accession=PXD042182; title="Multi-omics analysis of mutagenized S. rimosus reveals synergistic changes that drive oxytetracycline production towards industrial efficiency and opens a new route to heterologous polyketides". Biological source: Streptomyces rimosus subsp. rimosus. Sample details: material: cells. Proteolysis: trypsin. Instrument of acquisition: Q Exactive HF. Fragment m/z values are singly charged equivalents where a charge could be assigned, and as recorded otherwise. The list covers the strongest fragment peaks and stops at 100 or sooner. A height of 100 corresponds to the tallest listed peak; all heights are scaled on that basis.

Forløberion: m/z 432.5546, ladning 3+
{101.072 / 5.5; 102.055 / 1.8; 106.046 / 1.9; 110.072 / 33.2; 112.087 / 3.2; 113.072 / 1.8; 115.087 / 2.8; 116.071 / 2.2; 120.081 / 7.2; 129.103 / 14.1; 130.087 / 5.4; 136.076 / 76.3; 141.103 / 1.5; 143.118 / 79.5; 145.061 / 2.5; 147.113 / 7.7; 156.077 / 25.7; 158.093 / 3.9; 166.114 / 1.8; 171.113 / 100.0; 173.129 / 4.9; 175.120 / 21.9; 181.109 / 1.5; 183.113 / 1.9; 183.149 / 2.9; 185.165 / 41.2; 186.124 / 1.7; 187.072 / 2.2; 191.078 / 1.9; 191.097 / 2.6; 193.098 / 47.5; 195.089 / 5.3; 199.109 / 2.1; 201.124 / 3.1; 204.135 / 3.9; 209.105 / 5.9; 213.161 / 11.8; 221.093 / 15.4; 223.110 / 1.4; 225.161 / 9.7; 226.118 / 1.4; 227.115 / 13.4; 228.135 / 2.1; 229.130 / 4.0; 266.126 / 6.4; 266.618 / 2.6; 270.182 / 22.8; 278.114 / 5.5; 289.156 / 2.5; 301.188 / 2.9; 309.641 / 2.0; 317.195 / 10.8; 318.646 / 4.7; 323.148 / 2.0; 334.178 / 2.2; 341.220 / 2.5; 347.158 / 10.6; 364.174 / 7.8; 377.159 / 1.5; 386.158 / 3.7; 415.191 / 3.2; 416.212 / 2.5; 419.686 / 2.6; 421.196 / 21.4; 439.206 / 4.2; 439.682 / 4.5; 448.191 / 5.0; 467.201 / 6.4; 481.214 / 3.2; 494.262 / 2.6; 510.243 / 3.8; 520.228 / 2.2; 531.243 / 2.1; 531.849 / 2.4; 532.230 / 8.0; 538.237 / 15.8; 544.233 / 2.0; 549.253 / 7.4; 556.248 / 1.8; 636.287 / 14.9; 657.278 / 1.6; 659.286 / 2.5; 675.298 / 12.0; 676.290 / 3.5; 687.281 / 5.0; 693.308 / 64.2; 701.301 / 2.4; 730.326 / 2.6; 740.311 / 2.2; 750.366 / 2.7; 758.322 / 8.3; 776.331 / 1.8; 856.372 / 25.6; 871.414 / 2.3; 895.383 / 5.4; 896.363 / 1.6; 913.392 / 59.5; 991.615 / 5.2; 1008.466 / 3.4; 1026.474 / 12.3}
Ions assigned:
101.072 → Q immonium
110.072 → H immonium
136.076 → Y immonium
143.118 → a2
145.061 → internal-GS
156.077 → y1
171.113 → b2
185.165 → internal-VL-CO
193.098 → internal-GY-CO
195.089 → internal-GH
209.105 → y2-H2O
213.161 → internal-VL
221.093 → internal-GY
227.115 → y2
266.126 → internal-GHA
266.618 → y5-NH3++
270.182 → b3
278.114 → internal-GYG
309.641 → y6-H2O++
318.646 → y6++
323.148 → internal-QGH
334.178 → internal-LGY
341.220 → internal-AVLG
347.158 → y7++
364.174 → y3
419.686 → y8-H2O++
421.196 → y4
448.191 → y9-H2O++
532.230 → y5-NH3
549.253 → y5
636.287 → y6
675.298 → y7-H2O
693.308 → y7
856.372 → y8
895.383 → y9-H2O
896.363 → y9-NH3
913.392 → y9
1008.466 → y10-H2O
1026.474 → y10
Best candidate: VAVLGYGSQGHAH
Posterior probability: 0.99
Formula: C57H86N18O17
Precursor error: +0.1 ppm
Intensity explained: 76%
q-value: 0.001
Species: Streptomyces rimosus
Precursor neutral mass: 1294.642 Da
Termini: one end was not made by the enzyme